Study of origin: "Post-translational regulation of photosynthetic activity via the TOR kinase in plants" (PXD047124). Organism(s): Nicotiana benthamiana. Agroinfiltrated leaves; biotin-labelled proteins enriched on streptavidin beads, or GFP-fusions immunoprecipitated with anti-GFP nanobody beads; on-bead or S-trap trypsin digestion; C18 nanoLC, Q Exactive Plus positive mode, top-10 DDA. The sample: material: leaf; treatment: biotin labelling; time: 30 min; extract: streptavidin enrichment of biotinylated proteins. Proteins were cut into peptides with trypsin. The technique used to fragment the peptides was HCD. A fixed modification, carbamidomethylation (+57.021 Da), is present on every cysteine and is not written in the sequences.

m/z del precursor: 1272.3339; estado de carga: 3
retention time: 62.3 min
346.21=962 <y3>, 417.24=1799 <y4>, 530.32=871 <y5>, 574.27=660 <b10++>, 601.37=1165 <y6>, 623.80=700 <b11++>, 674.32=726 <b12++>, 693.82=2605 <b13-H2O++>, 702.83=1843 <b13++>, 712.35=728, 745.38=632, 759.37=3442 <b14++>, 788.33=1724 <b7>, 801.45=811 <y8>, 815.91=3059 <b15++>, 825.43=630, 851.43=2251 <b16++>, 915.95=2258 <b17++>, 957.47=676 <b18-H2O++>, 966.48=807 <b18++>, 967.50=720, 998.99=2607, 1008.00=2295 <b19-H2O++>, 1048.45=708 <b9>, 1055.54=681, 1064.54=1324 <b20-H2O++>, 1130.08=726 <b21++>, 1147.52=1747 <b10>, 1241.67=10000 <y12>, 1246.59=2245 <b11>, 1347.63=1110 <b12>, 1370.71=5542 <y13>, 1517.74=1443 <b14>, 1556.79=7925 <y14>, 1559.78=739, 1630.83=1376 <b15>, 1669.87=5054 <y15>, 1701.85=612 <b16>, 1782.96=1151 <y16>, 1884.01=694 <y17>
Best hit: RPASNM[Oxidation]DPYVVTGLLAETTILWEPTLEAEALAAQK, probability 0.90
Mods: oxidation on M6 | Elemental formula: C170H272N42O55S | Calculated mass: 3813.9499 Da | Precursor error: +7.9 ppm